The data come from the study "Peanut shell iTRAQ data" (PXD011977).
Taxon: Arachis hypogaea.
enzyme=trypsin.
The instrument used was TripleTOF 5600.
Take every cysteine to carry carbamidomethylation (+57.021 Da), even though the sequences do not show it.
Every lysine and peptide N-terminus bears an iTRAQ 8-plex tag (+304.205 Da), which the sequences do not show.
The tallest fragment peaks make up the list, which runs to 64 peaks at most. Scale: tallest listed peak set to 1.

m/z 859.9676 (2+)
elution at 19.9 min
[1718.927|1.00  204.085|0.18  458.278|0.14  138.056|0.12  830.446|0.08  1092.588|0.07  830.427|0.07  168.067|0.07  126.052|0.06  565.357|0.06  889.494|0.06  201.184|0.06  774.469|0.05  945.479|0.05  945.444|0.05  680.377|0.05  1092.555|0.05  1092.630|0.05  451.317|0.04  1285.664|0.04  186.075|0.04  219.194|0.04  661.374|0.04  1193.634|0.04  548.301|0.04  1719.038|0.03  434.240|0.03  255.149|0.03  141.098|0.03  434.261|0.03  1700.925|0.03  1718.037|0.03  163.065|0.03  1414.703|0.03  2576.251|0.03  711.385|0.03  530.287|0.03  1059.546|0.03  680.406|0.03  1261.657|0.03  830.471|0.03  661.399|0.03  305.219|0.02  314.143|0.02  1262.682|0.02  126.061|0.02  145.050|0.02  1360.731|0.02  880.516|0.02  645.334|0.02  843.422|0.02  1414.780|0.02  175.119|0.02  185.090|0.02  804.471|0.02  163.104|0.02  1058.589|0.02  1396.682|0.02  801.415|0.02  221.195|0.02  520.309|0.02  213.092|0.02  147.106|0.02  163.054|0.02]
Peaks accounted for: 175.12 y1 +R, 458.28 y4 +VSP, 830.45 y8, 945.48 y9 +N[Deamidated], 1285.66 y12 +NLL, 434.26 b1 +E, 548.30 b2 +N, 661.37 b3 +L, 774.47 b4 +L, 889.49 b5 +N[Deamidated], 1261.66 b9, 1360.73 b10 +V, 255.15 y2-17, 530.29 b2-18, 520.31 a2, 1718.93 prec
Best candidate: ENLLN[Deamidated]SVADVSPR
Confidence: confident
Other candidates: n/a
Monoisotopic mass: 1717.9153 Da | Mass error: +3.1 ppm | Matched intensity: 48% | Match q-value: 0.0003 | Protein's organism: Arachis hypogaea